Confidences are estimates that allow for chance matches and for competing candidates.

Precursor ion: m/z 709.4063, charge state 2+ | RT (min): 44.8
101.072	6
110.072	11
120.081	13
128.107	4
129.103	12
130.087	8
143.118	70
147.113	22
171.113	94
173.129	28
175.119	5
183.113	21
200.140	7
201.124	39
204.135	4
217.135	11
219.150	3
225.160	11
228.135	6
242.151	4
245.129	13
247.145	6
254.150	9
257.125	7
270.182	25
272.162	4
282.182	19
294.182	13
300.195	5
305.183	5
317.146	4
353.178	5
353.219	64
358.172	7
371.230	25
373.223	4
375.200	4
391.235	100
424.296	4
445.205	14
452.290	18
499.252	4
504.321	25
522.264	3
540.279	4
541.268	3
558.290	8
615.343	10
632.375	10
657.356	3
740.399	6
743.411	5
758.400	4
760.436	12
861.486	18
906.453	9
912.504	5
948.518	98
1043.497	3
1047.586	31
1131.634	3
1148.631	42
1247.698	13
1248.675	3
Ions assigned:
ion	m/z
y1 +K	147.113
y2 +F	294.182
y3 +P	391.235
y4 +L	504.321
y5 +Q	632.375
y6 +Q	760.436
y7 +T	861.486
y8 +S	948.518
y9 +V	1047.586
y10 +T	1148.631
y11 +V	1247.698
b2 +AV	171.113
b3 +V	270.182
b4 +T	371.230
y1-H2O	129.103
y1-NH3	130.087
y3-H2O	373.223
y6-NH3	743.411
b4-H2O	353.219
b5-H2O	452.290
a2	143.118
int. VT-CO	173.129
int. VT-H2O	183.113
int. VT	201.124
int. PF-CO	217.135
int. QL	242.151
int. PF	245.129
int. QQ	257.125
int. VVT-H2O	282.182
int. VVT	300.195
int. STQ	317.146
int. TQQ	358.172
int. STQQ	445.205
Imm-Q	101.072
Imm-F	120.081
Potential peptides:
1. AVVTVSTQQLPFK (prob. 99%)
Error: +0.3 ppm | Intensity explained: 85% | Cleavages seen: 11 of 12 | Protein: Actin-related protein 2/3 complex subunit (FUG_LOCUS145435, A0A2H3FIP8) | Neutral mass: 1416.798 Da | Residues the ladder does not order: A1-V2

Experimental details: Biological source: Fusarium graminearum. Sample details: extract: stress granule-enriched fraction. Digested with trypsin. Which instrument? Q Exactive.